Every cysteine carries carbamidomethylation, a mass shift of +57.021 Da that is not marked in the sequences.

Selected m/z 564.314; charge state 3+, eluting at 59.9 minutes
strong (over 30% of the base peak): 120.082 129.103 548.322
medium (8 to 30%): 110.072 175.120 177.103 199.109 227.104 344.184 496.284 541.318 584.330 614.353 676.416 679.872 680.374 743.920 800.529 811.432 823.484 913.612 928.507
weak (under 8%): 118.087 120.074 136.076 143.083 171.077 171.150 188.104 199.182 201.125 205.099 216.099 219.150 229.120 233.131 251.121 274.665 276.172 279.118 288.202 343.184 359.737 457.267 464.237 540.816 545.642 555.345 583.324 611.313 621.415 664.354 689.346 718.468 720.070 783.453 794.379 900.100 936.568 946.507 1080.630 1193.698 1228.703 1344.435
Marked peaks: y1 175.120; y2 288.202; y4 548.322; y4 2+ 274.665; y5 676.416; y6 823.484; y7 936.568; y9 1080.630; y9 2+ 540.816; y10 2+ 614.353; y11 2+ 679.872; y12 2+ 743.920; y12 3+ 496.284; b2 205.099; b4 464.237; b5 611.313; a2 177.103; int(SL) 201.125; int(MF-CO) 251.121; int(FK) 276.172; int(MF) 279.118; imm. F 120.082; imm. Y 136.076; y9 2+ isotope 541.318; y11 2+ isotope 680.374
First choice: GFKMFGSLFKPYIR 0.99
Intensity explained: 58%; Backbone bonds with an ion: 10 of 13; Protein match: Pleckstrin homology domain-containing family G member 5 (PLEKHG5, O94827); Location: 424-437; Species: Homo sapiens

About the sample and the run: Sample: Homo sapiens. Protease: trypsin. Fragmentation | HCD.